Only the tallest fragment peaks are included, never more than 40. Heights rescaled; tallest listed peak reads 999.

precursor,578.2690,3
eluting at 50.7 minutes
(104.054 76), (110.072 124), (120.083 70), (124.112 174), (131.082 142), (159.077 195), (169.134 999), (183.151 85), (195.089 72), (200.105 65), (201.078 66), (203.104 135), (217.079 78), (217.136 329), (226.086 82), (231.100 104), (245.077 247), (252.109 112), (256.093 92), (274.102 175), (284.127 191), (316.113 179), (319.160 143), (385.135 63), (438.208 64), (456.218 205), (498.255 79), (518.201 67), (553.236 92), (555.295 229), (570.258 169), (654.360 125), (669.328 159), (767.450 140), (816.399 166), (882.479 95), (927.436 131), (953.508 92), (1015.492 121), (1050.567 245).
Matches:
1) LMSADEAAQFVNHGDK (confidence 0.90)
Mods: none; Chemical formula: C73H113N21O26S; Calculated mass: 1731.7886 Da; Mass error: -2.0 ppm; Matched intensity: 37%; Cleavages seen: 6 of 15; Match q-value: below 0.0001; Protein match: Acetyl-CoA hydrolase (Cgl2569, Q8NMK4); Order not fixed by the main ion series: L1-A7, A8-Q9, G14-K16
Peak assignments: 104.054 -> imm(M) | 110.072 -> imm(H) | 120.083 -> imm(F) | 217.136 -> a2 | 256.093 -> int(SAD-H2O) | 274.102 -> int(SAD) | 316.113 -> int(ADE) | 319.160 -> y3 | 438.208 -> y4-H2O | 456.218 -> y4 | 553.236 -> y5-NH3 | 570.258 -> y5 | 669.328 -> y6 | 816.399 -> y7 | 927.436 -> y8-NH3 | 1015.492 -> y9

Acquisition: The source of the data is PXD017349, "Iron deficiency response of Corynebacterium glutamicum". Source species: Corynebacterium glutamicum ATCC 13032. The study examines how the soil bacterium Corynebacterium glutamicum adjusts its proteome to iron limitation during growth in glucose minimal medium. Wild-type cells were grown with regular (36 µM) or low (1 µM) iron in biological triplicates, with technical replicates, and harvested in late exponential phase. They were analysed by shotgun nanoLC-MS/MS and SWATH-MS quantification. Cells disrupted by bead beating; soluble proteins digested in solution with trypsin; ultrafiltered through a 10 kDa filter; nanoLC-MS/MS shotgun (DDA) and SWATH-MS on a TripleTOF 6600. Conditions of this sample: strain: ATCC 13032; genotype: wild type; material: cells; medium: glucose minimal medium; time: late exponential phase; treatment: regular iron; dose: 36 µM iron. Proteolytic enzyme: trypsin. The mass spectrometer used for acquisition was TripleTOF 6600.